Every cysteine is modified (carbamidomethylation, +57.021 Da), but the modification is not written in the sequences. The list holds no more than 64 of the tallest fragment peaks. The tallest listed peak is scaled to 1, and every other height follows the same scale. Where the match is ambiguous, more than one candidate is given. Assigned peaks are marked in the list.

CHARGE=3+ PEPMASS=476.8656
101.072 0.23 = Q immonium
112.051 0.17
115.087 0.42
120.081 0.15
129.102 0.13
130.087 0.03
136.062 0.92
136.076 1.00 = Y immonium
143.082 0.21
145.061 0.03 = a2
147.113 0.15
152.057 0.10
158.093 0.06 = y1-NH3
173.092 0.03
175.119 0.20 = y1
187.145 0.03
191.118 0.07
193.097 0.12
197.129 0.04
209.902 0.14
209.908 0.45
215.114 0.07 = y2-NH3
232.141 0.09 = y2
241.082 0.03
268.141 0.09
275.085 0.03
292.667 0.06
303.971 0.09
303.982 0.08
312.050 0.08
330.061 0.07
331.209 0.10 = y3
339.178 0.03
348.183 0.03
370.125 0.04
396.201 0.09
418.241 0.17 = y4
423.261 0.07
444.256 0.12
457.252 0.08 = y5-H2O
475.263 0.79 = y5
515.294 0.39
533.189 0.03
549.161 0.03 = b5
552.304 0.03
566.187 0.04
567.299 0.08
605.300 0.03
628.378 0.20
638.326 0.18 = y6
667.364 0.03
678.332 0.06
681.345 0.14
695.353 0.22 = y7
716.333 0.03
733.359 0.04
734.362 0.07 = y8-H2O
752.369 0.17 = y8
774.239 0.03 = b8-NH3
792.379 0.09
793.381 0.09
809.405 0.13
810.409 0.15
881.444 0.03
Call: DGM(ox)DNQGGYGSVGR
Match probability: 99%
Modifications: oxidation on M3
Molecular formula: C55H85N19O24S
Error: +1.0 ppm
Explained intensity: 38%
Bond coverage: 9 of 13
Neutral mass: 1427.575 Da
Order not fixed by the main ion series: D1-N5

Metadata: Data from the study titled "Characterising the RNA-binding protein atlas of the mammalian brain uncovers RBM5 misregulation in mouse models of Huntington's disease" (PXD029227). Species of origin: Mus musculus. The proteins underwent trypsin digestion. The fragmentation method was HCD.